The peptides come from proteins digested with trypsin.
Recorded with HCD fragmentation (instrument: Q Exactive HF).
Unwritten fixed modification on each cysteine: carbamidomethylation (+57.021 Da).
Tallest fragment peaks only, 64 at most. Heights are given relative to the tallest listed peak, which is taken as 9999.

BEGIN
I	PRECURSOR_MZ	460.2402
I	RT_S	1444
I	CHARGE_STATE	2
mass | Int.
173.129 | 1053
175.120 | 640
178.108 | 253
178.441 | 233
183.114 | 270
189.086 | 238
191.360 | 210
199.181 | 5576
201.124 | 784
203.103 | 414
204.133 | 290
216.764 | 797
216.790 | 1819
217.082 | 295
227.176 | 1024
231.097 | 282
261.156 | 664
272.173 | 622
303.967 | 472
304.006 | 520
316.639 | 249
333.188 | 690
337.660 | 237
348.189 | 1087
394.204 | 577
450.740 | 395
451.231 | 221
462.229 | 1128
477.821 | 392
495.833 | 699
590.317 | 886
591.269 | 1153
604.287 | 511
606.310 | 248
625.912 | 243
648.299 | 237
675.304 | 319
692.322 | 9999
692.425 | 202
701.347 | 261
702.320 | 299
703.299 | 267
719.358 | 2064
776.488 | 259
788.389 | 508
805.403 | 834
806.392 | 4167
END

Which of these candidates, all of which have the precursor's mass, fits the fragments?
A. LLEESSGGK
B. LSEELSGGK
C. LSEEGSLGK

Candidate B: LSEELSGGK. Totals of matched b and y ions: 5 for A, 7 for B and 5 for C.

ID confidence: confident, 99%
Matched peaks: 173.13 = a(2), 183.11 = b(2)-H2O, 201.12 = b(2), 204.13 = y(2), 261.16 = y(3), 348.19 = y(4), 451.23 = precursor-H2O²⁺, 590.32 = y(6), 701.35 = y(7)-H2O, 719.36 = y(7), 806.39 = y(8)
Probably mixed in: LITEEASR, charge 2, m/z 459.75; its peaks: 175.12 = y(1), 227.18 = b(2), 333.19 = y(3), 462.23 = y(4), 692.32 = y(6), 805.40 = y(7)